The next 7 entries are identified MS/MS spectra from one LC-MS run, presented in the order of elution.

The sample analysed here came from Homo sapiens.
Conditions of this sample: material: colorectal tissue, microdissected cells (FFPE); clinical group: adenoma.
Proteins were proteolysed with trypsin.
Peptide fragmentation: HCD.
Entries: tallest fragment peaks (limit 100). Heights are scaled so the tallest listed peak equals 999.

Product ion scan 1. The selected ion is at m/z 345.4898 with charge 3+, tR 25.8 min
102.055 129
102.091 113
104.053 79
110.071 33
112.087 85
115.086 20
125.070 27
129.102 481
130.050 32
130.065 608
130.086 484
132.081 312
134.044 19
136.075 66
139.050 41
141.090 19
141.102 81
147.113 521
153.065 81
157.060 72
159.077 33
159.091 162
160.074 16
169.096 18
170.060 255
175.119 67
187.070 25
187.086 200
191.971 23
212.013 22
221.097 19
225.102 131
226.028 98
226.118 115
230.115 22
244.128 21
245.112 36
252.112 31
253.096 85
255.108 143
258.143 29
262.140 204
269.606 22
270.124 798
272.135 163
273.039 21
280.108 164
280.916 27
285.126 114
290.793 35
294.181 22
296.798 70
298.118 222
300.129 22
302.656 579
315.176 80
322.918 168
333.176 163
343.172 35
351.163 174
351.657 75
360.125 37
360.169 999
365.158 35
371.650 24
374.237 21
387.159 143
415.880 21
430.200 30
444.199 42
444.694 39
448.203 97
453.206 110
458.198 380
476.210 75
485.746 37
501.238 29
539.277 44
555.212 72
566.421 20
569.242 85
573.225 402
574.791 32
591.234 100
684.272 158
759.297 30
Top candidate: EWDRDADK
Estimated probability: 99%
Error: +1.0 ppm
Annotation:
| m/z | ion |
|---|---|
| 147.113 | y1 |
| 262.140 | y2 |
| 333.176 | y3 |
| 448.203 | y4 |
| 302.656 | y5++ |
| 360.169 | y6++ |
| 453.206 | y7++ |
| 129.102 | y1-H2O |
| 130.086 | y1-NH3 |
| 244.128 | y2-H2O |
| 245.112 | y2-NH3 |
| 351.163 | y6-H2O++ |
| 351.657 | y6-NH3++ |
| 444.199 | y7-H2O++ |
| 444.694 | y7-NH3++ |
| 298.118 | b2-H2O |
| 569.242 | b4-H2O |
| 285.126 | b4-H2O++ |
| 684.272 | b5-H2O |
| 102.055 | a1 |
| 159.077 | internal-DA-CO |
| 187.070 | internal-DA |
| 272.135 | internal-DR |
| 343.172 | internal-RDA |
| 387.159 | internal-DRD |
| 458.198 | internal-DRDA |
| 112.087 | imm(R-NH3) |
| 159.091 | imm(W) |

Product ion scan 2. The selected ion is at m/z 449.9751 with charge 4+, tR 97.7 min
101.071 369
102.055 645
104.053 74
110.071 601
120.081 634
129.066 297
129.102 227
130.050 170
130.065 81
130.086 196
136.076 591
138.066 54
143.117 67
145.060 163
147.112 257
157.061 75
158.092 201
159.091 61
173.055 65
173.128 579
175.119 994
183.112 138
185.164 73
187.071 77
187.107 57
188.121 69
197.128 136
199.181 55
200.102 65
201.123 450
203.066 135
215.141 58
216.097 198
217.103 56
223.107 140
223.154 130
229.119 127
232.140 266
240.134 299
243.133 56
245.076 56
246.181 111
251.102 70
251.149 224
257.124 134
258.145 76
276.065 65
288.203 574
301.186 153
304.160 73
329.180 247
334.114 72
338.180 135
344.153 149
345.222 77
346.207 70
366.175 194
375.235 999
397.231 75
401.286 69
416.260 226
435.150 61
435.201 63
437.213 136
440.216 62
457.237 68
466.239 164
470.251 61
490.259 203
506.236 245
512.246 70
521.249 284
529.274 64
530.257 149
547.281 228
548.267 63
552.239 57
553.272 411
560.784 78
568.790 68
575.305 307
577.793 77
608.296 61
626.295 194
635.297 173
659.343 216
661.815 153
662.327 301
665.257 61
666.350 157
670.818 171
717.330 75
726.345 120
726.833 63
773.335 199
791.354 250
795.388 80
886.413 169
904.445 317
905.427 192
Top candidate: LSGAQADLHIEDGDSIR
Estimated probability: 99%
Error: +0.7 ppm
Annotation:
| m/z | ion |
|---|---|
| 175.119 | y1 |
| 288.203 | y2 |
| 375.235 | y3 |
| 188.121 | y3++ |
| 490.259 | y4 |
| 547.281 | y5 |
| 791.354 | y7 |
| 904.445 | y8 |
| 521.249 | y9++ |
| 577.793 | y10++ |
| 635.297 | y11++ |
| 670.818 | y12++ |
| 201.123 | b2 |
| 258.145 | b3 |
| 329.180 | b4 |
| 457.237 | b5 |
| 158.092 | y1-NH3 |
| 529.274 | y5-H2O |
| 530.257 | y5-NH3 |
| 773.335 | y7-H2O |
| 886.413 | y8-H2O |
| 512.246 | y9-H2O++ |
| 568.790 | y10-H2O++ |
| 626.295 | y11-H2O++ |
| 661.815 | y12-H2O++ |
| 726.345 | y13-NH3++ |
| 183.112 | b2-H2O |
| 240.134 | b3-H2O |
| 440.216 | b5-NH3 |
| 173.128 | a2 |
| 301.186 | a4 |
| 129.066 | internal-GA |
| 145.060 | internal-SG |
| 173.055 | internal-DG |
| 187.071 | internal-AD |
| 200.102 | internal-AQ |
| 203.066 | internal-DS |
| 215.141 | internal-IE-CO |
| 216.097 | internal-SGA |
| 223.154 | internal-LH-CO |
| 229.119 | internal-DL |
| 243.133 | internal-IE |
| 245.076 | internal-ED |
| 251.149 | internal-LH |
| 257.124 | internal-GAQ |
| 344.153 | internal-SGAQ |
| 366.175 | internal-DLH |
| 437.213 | internal-ADLH |
| 101.071 | imm(Q) |
| 102.055 | imm(E) |
| 110.071 | imm(H) |

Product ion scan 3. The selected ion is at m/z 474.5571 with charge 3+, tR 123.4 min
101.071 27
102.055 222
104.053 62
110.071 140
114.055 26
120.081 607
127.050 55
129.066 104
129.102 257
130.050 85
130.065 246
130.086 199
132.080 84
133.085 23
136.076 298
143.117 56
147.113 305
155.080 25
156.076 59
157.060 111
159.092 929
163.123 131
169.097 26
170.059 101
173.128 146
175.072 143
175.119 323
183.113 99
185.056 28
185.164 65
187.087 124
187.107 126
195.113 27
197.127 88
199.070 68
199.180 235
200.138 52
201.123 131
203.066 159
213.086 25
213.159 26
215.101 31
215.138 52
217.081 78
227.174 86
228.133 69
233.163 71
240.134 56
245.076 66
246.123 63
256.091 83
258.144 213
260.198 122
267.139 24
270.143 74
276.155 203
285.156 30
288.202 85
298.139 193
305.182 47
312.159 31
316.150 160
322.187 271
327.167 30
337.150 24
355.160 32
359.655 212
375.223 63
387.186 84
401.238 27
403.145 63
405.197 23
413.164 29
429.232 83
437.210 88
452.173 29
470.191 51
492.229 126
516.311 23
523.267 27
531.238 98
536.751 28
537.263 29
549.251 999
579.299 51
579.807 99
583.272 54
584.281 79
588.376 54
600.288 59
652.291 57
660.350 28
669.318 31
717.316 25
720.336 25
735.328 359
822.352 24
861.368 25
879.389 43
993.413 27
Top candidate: N[+0.9840]SLLNGSWGSEEK
Estimated probability: 99%
Error: +1.7 ppm
Annotation:
| m/z | ion |
|---|---|
| 147.113 | y1 |
| 276.155 | y2 |
| 405.197 | y3 |
| 492.229 | y4 |
| 549.251 | y5 |
| 735.328 | y6 |
| 822.352 | y7 |
| 879.389 | y8 |
| 993.413 | y9 |
| 203.066 | b2 |
| 316.150 | b3 |
| 429.232 | b4 |
| 129.102 | y1-H2O |
| 130.086 | y1-NH3 |
| 258.144 | y2-H2O |
| 387.186 | y3-H2O |
| 531.238 | y5-H2O |
| 717.316 | y6-H2O |
| 359.655 | y6-NH3++ |
| 861.368 | y8-H2O |
| 185.056 | b2-H2O |
| 298.139 | b3-H2O |
| 583.272 | b6-NH3 |
| 669.318 | b7-H2O |
| 175.072 | a2 |
| 401.238 | a4 |
| 173.128 | internal-SL-CO |
| 183.113 | internal-SL-H2O |
| 199.070 | internal-SE-H2O |
| 199.180 | internal-LL-CO |
| 200.138 | internal-LN-CO |
| 201.123 | internal-SL |
| 217.081 | internal-SE |
| 227.174 | internal-LL |
| 228.133 | internal-LN |
| 285.156 | internal-LNG |
| 403.145 | internal-GSEE |
| 102.055 | imm(E) |
| 159.092 | imm(W) |

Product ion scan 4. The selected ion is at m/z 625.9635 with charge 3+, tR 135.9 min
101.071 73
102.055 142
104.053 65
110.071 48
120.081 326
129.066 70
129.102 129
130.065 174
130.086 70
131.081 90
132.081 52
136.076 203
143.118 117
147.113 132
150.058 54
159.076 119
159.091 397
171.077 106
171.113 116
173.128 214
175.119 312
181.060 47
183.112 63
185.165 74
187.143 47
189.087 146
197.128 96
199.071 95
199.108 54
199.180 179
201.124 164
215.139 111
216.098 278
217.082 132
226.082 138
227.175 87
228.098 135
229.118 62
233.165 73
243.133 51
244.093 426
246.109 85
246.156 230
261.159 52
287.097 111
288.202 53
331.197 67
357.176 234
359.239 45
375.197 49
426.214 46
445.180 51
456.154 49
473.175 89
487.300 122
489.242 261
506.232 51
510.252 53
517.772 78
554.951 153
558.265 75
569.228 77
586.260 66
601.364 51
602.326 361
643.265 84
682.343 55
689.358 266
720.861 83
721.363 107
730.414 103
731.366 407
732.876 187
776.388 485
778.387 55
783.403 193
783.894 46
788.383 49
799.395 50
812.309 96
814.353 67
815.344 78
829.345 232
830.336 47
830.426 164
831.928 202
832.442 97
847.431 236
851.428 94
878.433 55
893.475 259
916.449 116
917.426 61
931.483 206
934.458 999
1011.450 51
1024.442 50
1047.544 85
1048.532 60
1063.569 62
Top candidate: NEIN[+0.9840]GNWISASSINEAR
Estimated probability: 85%
Other contenders: NEINGN[+0.9840]WISASSINEAR (confidence 15%)
Error: -3.8 ppm
Annotation for the leading candidate:
| m/z | ion |
|---|---|
| 175.119 | y1 |
| 246.156 | y2 |
| 375.197 | y3 |
| 489.242 | y4 |
| 602.326 | y5 |
| 689.358 | y6 |
| 776.388 | y7 |
| 847.431 | y8 |
| 934.458 | y9 |
| 1047.544 | y10 |
| 244.093 | b2 |
| 357.176 | b3 |
| 643.265 | b6 |
| 829.345 | b7 |
| 916.449 | y9-H2O |
| 917.426 | y9-NH3 |
| 226.082 | b2-H2O |
| 1011.450 | b9-H2O |
| 216.098 | a2 |
| 131.081 | internal-SA-CO |
| 159.076 | internal-SA |
| 173.128 | internal-IS-CO |
| 183.112 | internal-IS-H2O |
| 201.124 | internal-IS |
| 215.139 | internal-EI-CO |
| 229.118 | internal-IN[+0.9840] |
| 243.133 | internal-EI |
| 287.097 | internal-N[+0.9840]GN |
| 473.175 | internal-N[+0.9840]GNW |
| 102.055 | imm(E) |
| 159.091 | imm(W) |
Probably mixed in: STGIYEALELR, 2+, precursor 626.33. Ions: b2 189.087, b3 246.109, y2 288.202, y5 601.364, y6 730.414, y7 893.475

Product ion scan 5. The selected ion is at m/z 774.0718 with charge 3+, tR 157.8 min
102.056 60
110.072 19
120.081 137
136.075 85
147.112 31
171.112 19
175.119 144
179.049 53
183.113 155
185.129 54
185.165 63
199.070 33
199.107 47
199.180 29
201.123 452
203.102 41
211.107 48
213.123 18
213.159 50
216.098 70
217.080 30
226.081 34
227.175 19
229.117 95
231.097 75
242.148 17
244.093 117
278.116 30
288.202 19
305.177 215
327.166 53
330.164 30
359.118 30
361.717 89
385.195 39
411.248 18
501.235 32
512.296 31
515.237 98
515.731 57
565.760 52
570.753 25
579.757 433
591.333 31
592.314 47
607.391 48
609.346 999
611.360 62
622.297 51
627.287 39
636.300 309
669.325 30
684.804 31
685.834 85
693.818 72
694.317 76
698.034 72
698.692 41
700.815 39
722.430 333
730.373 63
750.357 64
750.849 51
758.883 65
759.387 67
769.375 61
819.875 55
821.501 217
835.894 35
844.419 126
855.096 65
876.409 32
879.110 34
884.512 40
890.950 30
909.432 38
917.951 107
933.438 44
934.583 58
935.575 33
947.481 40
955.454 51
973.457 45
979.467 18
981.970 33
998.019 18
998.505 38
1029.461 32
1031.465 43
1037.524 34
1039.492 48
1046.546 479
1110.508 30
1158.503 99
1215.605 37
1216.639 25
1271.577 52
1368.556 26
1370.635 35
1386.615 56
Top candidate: EVPTLDRADMEELVIPTHVR
Estimated probability: 99%
Error: +1.8 ppm
Annotation:
| m/z | ion |
|---|---|
| 175.119 | y1 |
| 411.248 | y3 |
| 512.296 | y4 |
| 609.346 | y5 |
| 305.177 | y5++ |
| 722.430 | y6 |
| 361.717 | y6++ |
| 821.501 | y7 |
| 934.583 | y8 |
| 890.950 | y15++ |
| 947.481 | y16++ |
| 998.019 | y17++ |
| 1046.546 | y18++ |
| 698.034 | y18+++ |
| 229.117 | b2 |
| 1386.615 | b12 |
| 693.818 | b12++ |
| 750.357 | b13++ |
| 591.333 | y5-H2O |
| 592.314 | y5-NH3 |
| 1037.524 | y18-H2O++ |
| 211.107 | b2-H2O |
| 979.467 | b9-H2O |
| 1110.508 | b10-H2O |
| 684.804 | b12-H2O++ |
| 102.056 | a1 |
| 201.123 | a2 |
| 171.112 | internal-PT-CO |
| 185.165 | internal-LV-CO |
| 199.107 | internal-PT |
| 213.159 | internal-LV |
| 330.164 | internal-TLD |
| 110.072 | imm(H) |
| 694.317 | b12++ M+1 |

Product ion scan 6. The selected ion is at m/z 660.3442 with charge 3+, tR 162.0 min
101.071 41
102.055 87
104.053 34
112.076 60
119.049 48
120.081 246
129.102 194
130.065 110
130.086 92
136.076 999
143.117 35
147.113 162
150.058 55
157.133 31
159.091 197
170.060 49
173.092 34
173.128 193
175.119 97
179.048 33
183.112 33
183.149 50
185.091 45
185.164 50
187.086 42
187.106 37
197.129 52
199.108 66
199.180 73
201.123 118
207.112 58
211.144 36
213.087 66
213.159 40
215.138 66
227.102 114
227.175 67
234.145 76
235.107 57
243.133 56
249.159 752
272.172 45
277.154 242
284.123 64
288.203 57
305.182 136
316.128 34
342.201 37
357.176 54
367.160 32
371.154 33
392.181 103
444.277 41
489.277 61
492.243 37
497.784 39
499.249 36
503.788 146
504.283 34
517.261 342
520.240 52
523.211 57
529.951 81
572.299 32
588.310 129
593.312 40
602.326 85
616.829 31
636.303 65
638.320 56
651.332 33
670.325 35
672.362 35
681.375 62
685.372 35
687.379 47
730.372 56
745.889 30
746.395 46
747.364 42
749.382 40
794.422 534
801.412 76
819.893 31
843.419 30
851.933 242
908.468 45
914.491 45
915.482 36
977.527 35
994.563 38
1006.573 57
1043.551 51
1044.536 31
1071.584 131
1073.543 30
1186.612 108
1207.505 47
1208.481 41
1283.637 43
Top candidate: YLDPEYIDRIAIPDASK
Estimated probability: 99%
Error: +3.0 ppm
Annotation:
| m/z | ion |
|---|---|
| 147.113 | y1 |
| 234.145 | y2 |
| 305.182 | y3 |
| 517.261 | y5 |
| 681.375 | y12++ |
| 745.889 | y13++ |
| 794.422 | y14++ |
| 529.951 | y14+++ |
| 851.933 | y15++ |
| 277.154 | b2 |
| 392.181 | b3 |
| 129.102 | y1-H2O |
| 130.086 | y1-NH3 |
| 499.249 | y5-H2O |
| 672.362 | y12-H2O++ |
| 843.419 | y15-NH3++ |
| 249.159 | a2 |
| 183.149 | internal-IP-CO |
| 185.091 | internal-DP-CO |
| 199.108 | internal-PE-CO |
| 211.144 | internal-IP |
| 213.087 | internal-DP |
| 227.102 | internal-PE |
| 284.123 | internal-PDA |
| 371.154 | internal-PDAS |
| 102.055 | imm(E) |
| 136.076 | imm(Y) |
| 746.395 | y13++ M+1 |

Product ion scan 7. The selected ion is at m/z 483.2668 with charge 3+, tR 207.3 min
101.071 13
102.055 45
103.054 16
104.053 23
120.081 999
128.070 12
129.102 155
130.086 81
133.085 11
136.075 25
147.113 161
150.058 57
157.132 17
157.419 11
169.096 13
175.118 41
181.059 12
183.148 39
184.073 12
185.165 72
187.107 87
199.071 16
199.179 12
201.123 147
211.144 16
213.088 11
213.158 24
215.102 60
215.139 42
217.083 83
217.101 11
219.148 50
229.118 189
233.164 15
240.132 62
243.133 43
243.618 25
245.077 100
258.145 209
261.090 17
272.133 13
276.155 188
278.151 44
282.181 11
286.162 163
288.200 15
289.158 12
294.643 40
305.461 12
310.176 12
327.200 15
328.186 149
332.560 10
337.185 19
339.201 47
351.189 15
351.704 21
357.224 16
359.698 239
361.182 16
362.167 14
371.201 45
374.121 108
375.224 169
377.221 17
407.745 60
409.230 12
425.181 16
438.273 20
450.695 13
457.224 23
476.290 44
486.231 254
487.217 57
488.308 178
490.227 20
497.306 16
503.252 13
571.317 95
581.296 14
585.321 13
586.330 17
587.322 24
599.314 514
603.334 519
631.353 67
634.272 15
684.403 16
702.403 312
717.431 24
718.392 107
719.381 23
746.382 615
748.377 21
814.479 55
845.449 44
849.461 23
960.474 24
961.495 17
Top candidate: DVRDLFVDLVEK
Estimated probability: 99%
Error: +4.6 ppm
Annotation:
| m/z | ion |
|---|---|
| 147.113 | y1 |
| 276.155 | y2 |
| 375.224 | y3 |
| 488.308 | y4 |
| 603.334 | y5 |
| 702.403 | y6 |
| 351.704 | y6++ |
| 849.461 | y7 |
| 215.102 | b2 |
| 371.201 | b3 |
| 486.231 | b4 |
| 243.618 | b4++ |
| 599.314 | b5 |
| 746.382 | b6 |
| 845.449 | b7 |
| 960.474 | b8 |
| 129.102 | y1-H2O |
| 130.086 | y1-NH3 |
| 258.145 | y2-H2O |
| 585.321 | y5-H2O |
| 581.296 | b5-H2O |
| 187.107 | a2 |
| 571.317 | a5 |
| 718.392 | a6 |
| 185.165 | internal-LV-CO |
| 201.123 | internal-DL-CO |
| 213.158 | internal-LV |
| 229.118 | internal-DL |
| 272.133 | internal-RD |
| 328.186 | internal-VDL |
| 102.055 | imm(E) |
| 120.081 | imm(F) |